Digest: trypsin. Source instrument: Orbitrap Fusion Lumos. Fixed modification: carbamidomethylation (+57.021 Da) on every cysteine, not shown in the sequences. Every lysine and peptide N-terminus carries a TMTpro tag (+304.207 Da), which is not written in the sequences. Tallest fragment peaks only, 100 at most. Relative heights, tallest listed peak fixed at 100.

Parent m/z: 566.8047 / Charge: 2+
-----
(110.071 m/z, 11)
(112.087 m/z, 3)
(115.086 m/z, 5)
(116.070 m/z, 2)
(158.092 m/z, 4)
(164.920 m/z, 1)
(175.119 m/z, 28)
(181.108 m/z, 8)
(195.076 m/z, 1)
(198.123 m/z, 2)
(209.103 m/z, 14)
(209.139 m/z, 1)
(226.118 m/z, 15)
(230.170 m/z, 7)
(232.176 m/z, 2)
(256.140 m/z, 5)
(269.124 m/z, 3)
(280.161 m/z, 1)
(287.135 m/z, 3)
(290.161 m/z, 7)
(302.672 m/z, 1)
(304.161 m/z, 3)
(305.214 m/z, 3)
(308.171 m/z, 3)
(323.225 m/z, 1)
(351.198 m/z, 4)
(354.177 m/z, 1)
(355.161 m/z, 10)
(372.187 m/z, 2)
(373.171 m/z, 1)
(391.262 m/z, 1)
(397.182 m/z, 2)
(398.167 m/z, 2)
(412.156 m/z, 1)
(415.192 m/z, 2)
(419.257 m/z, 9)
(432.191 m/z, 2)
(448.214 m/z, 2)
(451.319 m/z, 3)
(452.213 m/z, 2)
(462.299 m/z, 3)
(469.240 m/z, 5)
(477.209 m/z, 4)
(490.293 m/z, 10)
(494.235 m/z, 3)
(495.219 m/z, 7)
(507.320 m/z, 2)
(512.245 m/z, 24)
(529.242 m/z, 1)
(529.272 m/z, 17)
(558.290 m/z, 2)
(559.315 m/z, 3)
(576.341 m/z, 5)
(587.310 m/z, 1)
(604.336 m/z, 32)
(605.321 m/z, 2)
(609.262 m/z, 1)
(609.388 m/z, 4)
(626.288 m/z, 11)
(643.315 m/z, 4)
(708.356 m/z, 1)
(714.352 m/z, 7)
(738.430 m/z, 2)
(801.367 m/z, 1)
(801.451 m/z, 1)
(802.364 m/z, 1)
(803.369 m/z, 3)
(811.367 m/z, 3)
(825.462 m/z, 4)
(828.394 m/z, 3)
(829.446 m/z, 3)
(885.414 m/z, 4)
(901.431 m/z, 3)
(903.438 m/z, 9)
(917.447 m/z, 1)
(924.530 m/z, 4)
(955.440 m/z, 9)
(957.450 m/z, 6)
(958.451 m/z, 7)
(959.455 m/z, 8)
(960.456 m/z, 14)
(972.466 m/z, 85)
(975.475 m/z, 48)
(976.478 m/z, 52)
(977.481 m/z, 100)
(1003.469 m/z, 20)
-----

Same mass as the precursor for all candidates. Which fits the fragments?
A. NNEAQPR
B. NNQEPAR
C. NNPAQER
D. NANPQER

D, i.e. NANPQER. Matched b and y ions per candidate: 3 for A, 3 for B, 5 for C and 9 for D.

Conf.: very strong
Annotated peaks: imm R-NH3 112.087, y1-NH3 158.092, y1 175.119, y2-NH3 287.135, y2 304.161, whole tag 305.214, internal-PQE 355.161, a1 391.262, y3-NH3 415.192, b1 419.257, a2 462.299, b2 490.293, y4-NH3 512.245, y4 529.272, prec-NH3^2+ 558.290, a3 576.341, b3-NH3 587.310, b3 604.336, y5-NH3 626.288, y5 643.315, y6 714.352, a5 801.451, b5 829.446